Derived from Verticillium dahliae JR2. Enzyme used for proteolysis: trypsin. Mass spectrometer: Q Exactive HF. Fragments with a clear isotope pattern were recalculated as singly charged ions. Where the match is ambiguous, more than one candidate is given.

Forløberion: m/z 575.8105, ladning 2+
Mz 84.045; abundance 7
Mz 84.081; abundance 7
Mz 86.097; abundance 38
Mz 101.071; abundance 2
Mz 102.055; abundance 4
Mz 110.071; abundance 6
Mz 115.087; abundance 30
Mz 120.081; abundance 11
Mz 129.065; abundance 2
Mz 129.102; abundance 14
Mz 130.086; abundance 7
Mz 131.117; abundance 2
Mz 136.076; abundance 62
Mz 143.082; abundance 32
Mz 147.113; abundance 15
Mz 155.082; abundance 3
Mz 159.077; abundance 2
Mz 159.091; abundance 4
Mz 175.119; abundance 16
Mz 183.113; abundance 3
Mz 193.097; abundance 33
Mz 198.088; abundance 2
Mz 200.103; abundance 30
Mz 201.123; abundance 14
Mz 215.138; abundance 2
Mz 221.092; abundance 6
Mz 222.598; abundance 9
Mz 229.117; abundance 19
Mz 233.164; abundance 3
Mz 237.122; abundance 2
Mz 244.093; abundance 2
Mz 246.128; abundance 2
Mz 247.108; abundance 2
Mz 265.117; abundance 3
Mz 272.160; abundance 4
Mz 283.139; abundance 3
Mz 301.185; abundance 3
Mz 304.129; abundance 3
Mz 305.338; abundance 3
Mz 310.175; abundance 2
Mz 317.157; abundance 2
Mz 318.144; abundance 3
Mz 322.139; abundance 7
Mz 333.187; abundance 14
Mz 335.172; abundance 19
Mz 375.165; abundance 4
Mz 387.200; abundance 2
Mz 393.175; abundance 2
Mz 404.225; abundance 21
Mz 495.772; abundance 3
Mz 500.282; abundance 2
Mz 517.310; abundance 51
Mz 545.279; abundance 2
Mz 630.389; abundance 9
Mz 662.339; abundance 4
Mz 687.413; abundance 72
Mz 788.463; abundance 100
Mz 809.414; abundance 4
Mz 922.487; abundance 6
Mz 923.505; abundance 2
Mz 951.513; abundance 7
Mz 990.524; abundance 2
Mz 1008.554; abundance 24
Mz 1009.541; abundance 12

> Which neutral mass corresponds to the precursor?
M = (m/z − 1.00728) × 2 = 1149.606 Da.

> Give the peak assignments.
788.46	y8
687.41	y7
136.08	Imm-Y
517.31	y5
86.10	Imm-L/I
193.10	int GY-CO
143.08	b2
115.09	a2
200.10	b3
1008.55	y10
404.23	y4
175.12	y1
333.19	y3
630.39	y6
951.51	y9
322.14	int GYT
221.09	int GY
272.16	int TGI
495.77	y10-H2O²⁺
304.13	int GYT-H2O
265.12	int YT
247.11	int YT-H2O
159.08	int TG
990.52	y10-H2O
101.07	int AG-CO
393.18	int AGYT
387.20	y4-NH3
500.28	y5-NH3
129.07	int AG
237.12	int YT-CO

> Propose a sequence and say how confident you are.
  AAGYTGILAGTR - fairly high

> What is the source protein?
Nicotinate-nucleotide pyrophosphorylase [carboxylating] (VDGE_02822, A0A444RJ65), residues 144 to 155; the same sequence is also encoded elsewhere (other genes: 1).

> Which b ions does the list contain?
b2 and b3.

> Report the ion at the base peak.
m/z 788.463 is identified as y8, representing the last 8 residues (TGILAGTR), charge 1+.

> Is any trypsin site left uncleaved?
No missed cleavages.